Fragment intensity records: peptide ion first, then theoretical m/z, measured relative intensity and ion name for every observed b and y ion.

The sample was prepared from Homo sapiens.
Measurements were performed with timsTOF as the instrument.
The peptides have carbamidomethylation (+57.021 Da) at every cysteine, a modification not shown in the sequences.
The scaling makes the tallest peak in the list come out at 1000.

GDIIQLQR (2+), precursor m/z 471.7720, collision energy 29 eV
303.178 <218>(y2) 399.224 <245>(b4) 416.262 <273>(y3)
527.282 <215>(b5) 544.320 <773>(y4) 640.366 <227>(b6)
657.404 <1000>(y5) 770.488 <429>(y6)

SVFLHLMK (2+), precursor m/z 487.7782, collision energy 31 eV
278.153 <610>(y2) 334.176 <758>(b3) 391.237 <758>(y3)
528.296 <800>(y4) 584.319 <358>(b5) 641.380 <1000>(y5)
788.449 <95>(y6) 828.444 <558>(b7)

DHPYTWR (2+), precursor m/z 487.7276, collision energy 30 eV
253.093 <405>(b2) 361.198 <140>(y2) 462.246 <107>(y3)
625.309 <219>(y4) 722.362 <1000>(y5)

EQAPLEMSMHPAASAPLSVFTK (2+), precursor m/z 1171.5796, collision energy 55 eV
395.229 <1000>(y3) 668.325 <558>(b6) 886.398 <411>(b8)
1017.438 <421>(b9) 1188.662 <211>(y12)

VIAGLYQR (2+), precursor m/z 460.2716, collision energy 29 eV
303.178 <128>(y2) 466.241 <438>(y3) 579.325 <266>(y4)
636.346 <347>(y5) 707.383 <1000>(y6) 820.468 <324>(y7)

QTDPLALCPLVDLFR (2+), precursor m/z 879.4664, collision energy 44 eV
322.187 <578>(y2) 345.140 <366>(b3) 435.271 <437>(y3)
550.298 <387>(y4) 555.277 <324>(b5) 626.314 <1000>(b6)
649.367 <317>(y5) 739.398 <500>(b7) 762.451 <359>(y6)
859.504 <507>(y7) 899.429 <85>(b8) 1019.534 <620>(y8)
1132.618 <282>(y9)

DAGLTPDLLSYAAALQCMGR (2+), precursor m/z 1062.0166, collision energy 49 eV
458.225 <1000>(b5) 523.212 <83>(y4) 835.391 <353>(y7)
896.472 <150>(b9) 906.428 <774>(y8) 977.466 <338>(y9)
1227.561 <451>(y11) 1568.756 <83>(y14)

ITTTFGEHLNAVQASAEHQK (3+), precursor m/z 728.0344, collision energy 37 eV
350.175 <459>(y6++) 444.217 <396>(b8++) 541.273 <302>(y4)
557.780 <371>(b10++) 612.310 <522>(y5) 642.833 <63>(b12++)
648.339 <686>(y12++) 699.342 <327>(y6) 716.868 <478>(y13++)
770.379 <57>(y7) 809.900 <1000>(y15++) 883.434 <472>(y16++)
885.936 <321>(b17++) 887.426 <289>(b8) 898.438 <189>(y8)
933.958 <201>(y17++) 954.466 <440>(b18++) 984.482 <490>(y18++)
997.506 <132>(y9) 1000.510 <289>(b9) 1035.006 <717>(y19++)
1068.543 <314>(y10) 1114.553 <371>(b10) 1182.586 <226>(y11)
1185.590 <283>(b11) 1284.658 <346>(b12) 1295.670 <340>(y12)

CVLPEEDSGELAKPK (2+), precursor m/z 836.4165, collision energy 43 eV
244.166 <387>(y2) 260.106 <752>(b2) 372.261 <286>(y3)
373.190 <1000>(b3) 443.298 <406>(y4) 470.243 <260>(b4)
556.382 <267>(y5) 599.286 <187>(b5) 685.424 <267>(y6)
742.446 <190>(y7) 829.478 <184>(y8) 843.355 <203>(b7)
930.387 <146>(b8) 944.505 <425>(y9) 1073.547 <257>(y10)
1116.451 <171>(b10) 1202.590 <114>(y11) 1229.535 <165>(b11)
1299.643 <549>(y12) 1300.573 <267>(b12) 1412.727 <143>(y13)

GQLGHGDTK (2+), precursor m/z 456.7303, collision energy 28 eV
248.160 <389>(y2) 299.171 <312>(b3) 363.187 <106>(y3)
420.209 <423>(y4) 493.252 <659>(b5) 550.273 <293>(b6)
557.268 <567>(y5) 614.289 <1000>(y6) 665.300 <529>(b7)
727.373 <640>(y7) 766.348 <404>(b8)

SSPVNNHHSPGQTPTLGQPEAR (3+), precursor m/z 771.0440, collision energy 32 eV
375.199 <295>(y3) 657.331 <169>(y6) 672.308 <43>(b13++)
676.352 <391>(y13++) 770.416 <212>(y7) 771.358 <1000>(b15++)
968.516 <106>(y9) 970.970 <434>(y18++) 1069.564 <122>(y10)

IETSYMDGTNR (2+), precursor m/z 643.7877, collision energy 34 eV
390.210 <424>(y3) 447.231 <1000>(y4) 562.258 <584>(y5)
594.277 <408>(b5) 693.298 <504>(y6) 840.344 <272>(b7)
856.362 <752>(y7) 897.366 <512>(b8) 943.394 <296>(y8)
1044.442 <824>(y9) 1173.484 <432>(y10)

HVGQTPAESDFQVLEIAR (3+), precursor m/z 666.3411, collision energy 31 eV
422.215 <663>(b4) 488.283 <837>(y4) 488.285 <872>(y8++)
523.262 <582>(b5) 601.367 <1000>(y5) 700.435 <744>(y6)
788.404 <570>(y14++) 828.494 <977>(y7) 1022.454 <372>(b10)